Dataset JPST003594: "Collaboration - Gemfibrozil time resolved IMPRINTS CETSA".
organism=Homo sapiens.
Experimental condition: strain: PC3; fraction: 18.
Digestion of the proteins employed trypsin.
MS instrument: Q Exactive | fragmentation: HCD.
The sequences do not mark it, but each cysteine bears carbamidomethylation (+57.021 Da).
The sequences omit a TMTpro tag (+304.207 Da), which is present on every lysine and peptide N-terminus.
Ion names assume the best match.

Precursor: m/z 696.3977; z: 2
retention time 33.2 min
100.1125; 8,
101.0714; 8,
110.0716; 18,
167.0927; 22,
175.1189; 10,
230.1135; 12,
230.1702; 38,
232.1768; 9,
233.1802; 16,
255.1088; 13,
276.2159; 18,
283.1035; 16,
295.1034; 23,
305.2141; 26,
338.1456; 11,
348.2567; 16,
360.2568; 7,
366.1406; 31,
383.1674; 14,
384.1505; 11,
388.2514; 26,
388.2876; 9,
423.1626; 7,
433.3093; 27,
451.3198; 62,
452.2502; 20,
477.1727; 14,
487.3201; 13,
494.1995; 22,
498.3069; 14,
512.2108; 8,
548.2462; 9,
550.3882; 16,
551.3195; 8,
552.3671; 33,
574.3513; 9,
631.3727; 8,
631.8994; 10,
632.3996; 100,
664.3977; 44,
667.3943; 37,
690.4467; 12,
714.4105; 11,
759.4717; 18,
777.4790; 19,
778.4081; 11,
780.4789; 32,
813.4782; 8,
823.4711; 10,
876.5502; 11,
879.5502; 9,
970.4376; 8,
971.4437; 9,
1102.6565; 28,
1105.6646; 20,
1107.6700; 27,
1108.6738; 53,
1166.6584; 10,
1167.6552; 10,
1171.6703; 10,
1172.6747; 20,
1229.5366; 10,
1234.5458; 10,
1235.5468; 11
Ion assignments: 451.3198 -> y1 +K | 550.3882 -> y2 +V | 452.2502 -> b1 +M[+15.9949] | 551.3195 -> b2 +V | 433.3093 -> y1-H2O | 690.4467 -> y4-CH4SO | 777.4790 -> y5-CH4SO | 823.4711 -> y5-H2O | 876.5502 -> y6-CH4SO | 487.3201 -> b2-CH4SO | 574.3513 -> b3-CH4SO | 631.3727 -> b4-CH4SO | 778.4081 -> b5-CH4SO | 664.3977 -> precursor-CH4SO 2+ | 305.2141 -> cleaved tag
ID: M[+15.9949]VSGM[+15.9949]VK (0.90)
Molecular formula: C47[13C]14H108N10[15N]4O17S2
Error: -0.1 ppm
Bond coverage: 4 of 6
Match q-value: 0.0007
From protein: Lysine--tRNA ligase (KARS1, Q15046)
Protein positions: 357-363
Order taken from the database: S3-M5